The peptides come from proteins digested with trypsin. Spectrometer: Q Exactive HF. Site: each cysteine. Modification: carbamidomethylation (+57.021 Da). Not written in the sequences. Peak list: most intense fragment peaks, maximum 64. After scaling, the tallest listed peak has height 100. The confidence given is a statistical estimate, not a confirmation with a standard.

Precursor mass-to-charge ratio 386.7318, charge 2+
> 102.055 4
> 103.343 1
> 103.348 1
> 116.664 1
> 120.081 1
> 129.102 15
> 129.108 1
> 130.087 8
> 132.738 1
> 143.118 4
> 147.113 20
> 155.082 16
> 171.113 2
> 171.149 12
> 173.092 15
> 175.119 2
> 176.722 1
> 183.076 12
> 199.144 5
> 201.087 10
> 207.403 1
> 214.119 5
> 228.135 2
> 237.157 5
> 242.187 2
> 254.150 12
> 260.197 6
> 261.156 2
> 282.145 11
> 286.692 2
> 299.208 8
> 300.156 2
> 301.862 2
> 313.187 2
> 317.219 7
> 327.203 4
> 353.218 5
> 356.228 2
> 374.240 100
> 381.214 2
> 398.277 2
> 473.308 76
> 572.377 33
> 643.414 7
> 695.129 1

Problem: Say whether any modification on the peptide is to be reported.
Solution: No reportable modification.

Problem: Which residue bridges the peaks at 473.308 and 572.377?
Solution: They sit 99.069 apart, and that matches valine (V) (residue mass 99.068).

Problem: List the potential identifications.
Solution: EAVVNLK
Conf.: 99%

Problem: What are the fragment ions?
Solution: {"102.055": "a1", "129.102": "y1-H2O", "130.087": "y1-NH3", "143.118": "internal AV-CO", "147.113": "y1", "171.113": "internal AV", "171.149": "internal VV-CO", "173.092": "a2", "183.076": "b2-H2O", "199.144": "internal VV", "201.087": "b2", "214.119": "internal VN", "228.135": "internal NL", "237.157": "y4 2+", "242.187": "y2-H2O", "260.197": "y2", "282.145": "b3-H2O", "286.692": "y5 2+", "300.156": "b3", "313.187": "internal VVN", "327.203": "internal VNL", "356.228": "y3-H2O", "374.240": "y3", "381.214": "b4-H2O", "473.308": "y4", "572.377": "y5", "643.414": "y6"}

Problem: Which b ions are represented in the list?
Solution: b2 and b3.

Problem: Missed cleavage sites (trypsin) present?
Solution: Count: 0.

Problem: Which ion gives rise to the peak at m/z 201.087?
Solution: The ion b2 gives the peak at m/z 201.087; it corresponds to the first 2 residues (EA), charge 1+.

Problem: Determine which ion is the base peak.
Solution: The ion y3 accounts for m/z 374.240: the last 3 residues (NLK), charge 1+.